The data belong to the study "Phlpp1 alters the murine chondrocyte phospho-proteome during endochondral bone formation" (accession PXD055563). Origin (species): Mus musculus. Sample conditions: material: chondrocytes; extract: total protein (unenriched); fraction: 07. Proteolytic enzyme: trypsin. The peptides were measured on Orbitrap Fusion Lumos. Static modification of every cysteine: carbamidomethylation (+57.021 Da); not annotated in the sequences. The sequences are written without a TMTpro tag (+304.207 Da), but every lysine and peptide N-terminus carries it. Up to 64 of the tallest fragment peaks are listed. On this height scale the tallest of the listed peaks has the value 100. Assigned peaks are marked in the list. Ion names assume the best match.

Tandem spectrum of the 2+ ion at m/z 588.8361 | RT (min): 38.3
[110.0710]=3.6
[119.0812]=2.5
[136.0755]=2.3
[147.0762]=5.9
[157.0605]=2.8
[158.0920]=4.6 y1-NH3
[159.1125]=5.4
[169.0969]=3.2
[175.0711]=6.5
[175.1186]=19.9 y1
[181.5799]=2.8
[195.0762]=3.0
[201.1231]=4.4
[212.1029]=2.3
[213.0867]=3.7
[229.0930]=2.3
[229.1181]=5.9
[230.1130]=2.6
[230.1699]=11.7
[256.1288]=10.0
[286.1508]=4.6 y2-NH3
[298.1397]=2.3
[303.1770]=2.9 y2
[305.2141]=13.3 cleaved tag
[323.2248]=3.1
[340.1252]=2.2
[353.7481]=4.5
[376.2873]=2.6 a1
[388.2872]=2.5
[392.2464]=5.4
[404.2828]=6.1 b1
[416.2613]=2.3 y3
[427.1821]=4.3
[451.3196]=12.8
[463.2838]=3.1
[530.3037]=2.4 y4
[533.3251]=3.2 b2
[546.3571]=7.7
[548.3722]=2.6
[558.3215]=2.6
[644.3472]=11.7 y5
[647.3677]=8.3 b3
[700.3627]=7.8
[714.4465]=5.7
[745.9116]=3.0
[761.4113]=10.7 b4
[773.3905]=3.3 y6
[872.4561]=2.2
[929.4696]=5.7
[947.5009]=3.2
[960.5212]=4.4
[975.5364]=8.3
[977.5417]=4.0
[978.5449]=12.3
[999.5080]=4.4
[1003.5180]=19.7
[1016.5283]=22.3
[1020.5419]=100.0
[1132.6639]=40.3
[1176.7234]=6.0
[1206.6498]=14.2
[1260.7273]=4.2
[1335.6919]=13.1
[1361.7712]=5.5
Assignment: VENNLQR, probability 0.99
Modified residues: only the fixed ones
Elemental formula: C43[13C]7H86N14[15N]2O16
Monoisotopic mass: 1175.6583 Da
Share of listed intensity explained: 19%
Backbone bonds with an ion: 6 of 6
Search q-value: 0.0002
Protein: Kinetochore protein NDC80 homolog (Ndc80, Q9D0F1)
Organism: Mus musculus
Measured neutral mass: 1175.658 Da
Order not shown by the fragments: none